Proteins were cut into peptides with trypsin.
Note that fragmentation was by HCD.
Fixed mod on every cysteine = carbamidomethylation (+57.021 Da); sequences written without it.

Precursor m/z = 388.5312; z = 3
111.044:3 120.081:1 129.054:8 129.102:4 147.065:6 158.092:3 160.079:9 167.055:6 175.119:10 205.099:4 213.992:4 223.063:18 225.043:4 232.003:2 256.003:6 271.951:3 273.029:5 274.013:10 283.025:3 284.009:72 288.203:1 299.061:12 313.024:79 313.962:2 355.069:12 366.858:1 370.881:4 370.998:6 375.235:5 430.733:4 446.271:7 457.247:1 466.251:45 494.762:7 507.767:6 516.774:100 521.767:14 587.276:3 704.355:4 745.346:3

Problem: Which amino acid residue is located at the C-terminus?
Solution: Arginine (R)

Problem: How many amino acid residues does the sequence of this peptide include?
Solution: Length: 10 residues.

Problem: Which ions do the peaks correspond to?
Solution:
175.12: y1 +R
288.20: y2 +L
375.24: y3 +S
446.27: y4 +A
704.36: y6 +EE
430.73: y7 2+ +R
466.25: y8 2+ +A
516.77: y9 2+ +T
158.09: y1-NH3
457.25: y8-H2O 2+
507.77: y9-H2O 2+
205.10: a2

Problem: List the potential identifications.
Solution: {"MTAREEASLR": 0.99}